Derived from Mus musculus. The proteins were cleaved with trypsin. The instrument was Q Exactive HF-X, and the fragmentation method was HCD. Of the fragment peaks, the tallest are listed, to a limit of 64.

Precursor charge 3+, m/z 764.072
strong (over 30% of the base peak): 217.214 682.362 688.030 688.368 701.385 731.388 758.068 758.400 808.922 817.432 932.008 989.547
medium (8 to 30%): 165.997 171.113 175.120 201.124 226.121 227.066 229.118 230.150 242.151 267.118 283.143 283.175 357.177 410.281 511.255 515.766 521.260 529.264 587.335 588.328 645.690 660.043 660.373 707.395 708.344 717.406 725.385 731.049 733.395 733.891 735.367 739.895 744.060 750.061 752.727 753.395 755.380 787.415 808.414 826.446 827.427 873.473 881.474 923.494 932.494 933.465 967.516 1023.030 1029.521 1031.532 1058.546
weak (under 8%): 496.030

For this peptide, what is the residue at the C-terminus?
It is arginine (R).

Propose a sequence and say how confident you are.
VEQATKPSFESGRRGPPPPPR
Posterior probability: 0.99

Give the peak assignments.
175.120 → y1
201.124 → a2
229.118 → b2
230.150 → internal TK
357.177 → b3
511.255 → b5-H2O
529.264 → b5
587.335 → y11(2+)
660.373 → y6
717.406 → y7
725.385 → y13(2+)
731.049 → y20(3+)
731.388 → y20(3+) M+1
758.068 → p-H2O(3+)
758.400 → p-NH3(3+)
787.415 → b14(2+)
808.414 → y15-H2O(2+)
808.922 → y15-NH3(2+)
817.432 → y15(2+)
881.474 → y16(2+)
923.494 → y17-NH3(2+)
932.008 → y17(2+)
967.516 → y18(2+)
1023.030 → y19-NH3(2+)
1031.532 → y19(2+)
1058.546 → b20(2+)